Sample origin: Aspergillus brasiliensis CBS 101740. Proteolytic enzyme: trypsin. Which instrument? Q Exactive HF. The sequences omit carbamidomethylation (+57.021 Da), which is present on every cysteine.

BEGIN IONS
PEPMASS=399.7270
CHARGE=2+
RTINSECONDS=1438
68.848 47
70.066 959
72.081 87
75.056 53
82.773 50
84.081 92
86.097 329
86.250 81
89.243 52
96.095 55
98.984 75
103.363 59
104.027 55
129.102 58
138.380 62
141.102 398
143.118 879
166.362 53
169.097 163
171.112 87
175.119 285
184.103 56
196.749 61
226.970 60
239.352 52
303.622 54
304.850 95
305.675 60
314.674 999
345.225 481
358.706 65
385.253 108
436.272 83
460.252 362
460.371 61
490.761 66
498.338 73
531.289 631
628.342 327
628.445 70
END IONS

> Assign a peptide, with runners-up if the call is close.
GIPADGLR 0.98

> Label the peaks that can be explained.
| m/z | ion |
|---|---|
| 70.07 | imm(P) |
| 86.10 | imm(L/I) |
| 141.10 | PA-CO internal |
| 143.12 | a2 |
| 169.10 | PA internal |
| 171.11 | b2 |
| 175.12 | y1 |
| 314.67 | y6++ |
| 345.23 | y3 |
| 460.25 | y4 |
| 531.29 | y5 |
| 628.34 | y6 |

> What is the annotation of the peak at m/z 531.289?
m/z 531.289 is labelled y5, which refers to the last 5 residues (ADGLR), charge 1+.

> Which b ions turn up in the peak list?
b2.

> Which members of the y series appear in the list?
y1, y3, y4, y5 and y6.

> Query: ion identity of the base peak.
m/z 314.674: y6++, the last 6 residues (PADGLR), charge 2+.